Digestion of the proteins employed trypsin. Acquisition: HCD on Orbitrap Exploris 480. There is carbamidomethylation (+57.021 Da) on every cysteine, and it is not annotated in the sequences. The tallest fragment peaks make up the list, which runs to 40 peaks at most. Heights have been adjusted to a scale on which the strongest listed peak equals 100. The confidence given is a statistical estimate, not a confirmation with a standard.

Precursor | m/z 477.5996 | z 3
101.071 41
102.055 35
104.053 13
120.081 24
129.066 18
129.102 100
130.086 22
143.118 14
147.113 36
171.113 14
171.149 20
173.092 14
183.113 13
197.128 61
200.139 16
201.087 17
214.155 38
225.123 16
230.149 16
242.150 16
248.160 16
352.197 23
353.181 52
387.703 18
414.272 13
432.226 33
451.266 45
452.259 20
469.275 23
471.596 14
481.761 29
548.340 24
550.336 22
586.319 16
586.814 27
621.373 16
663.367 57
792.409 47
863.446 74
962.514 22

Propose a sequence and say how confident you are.
QIQVVAEDATKTK 99%

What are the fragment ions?
a1 at 101.071 | immonium E at 102.055 | y1-H2O at 129.102 | y1-NH3 at 130.086 | int. VA-CO at 143.118 | y1 at 147.113 | int. VA at 171.113 | int. AT at 173.092 | int. AE at 201.087 | a2 at 214.155 | b2-NH3 at 225.123 | y2-H2O at 230.149 | b2 at 242.150 | y2 at 248.160 | b3-H2O at 352.197 | b3-NH3 at 353.181 | y7-H2O++ at 387.703 | y8++ at 432.226 | b4-H2O at 451.266 | b4 at 469.275 | precursor-H2O+++ at 471.596 | y9++ at 481.761 | y5 at 548.340 | b5-H2O at 550.336 | y11-H2O++ at 586.319 | y11-NH3++ at 586.814 | b6-H2O at 621.373 | y6 at 663.367 | y7 at 792.409 | y8 at 863.446 | y9 at 962.514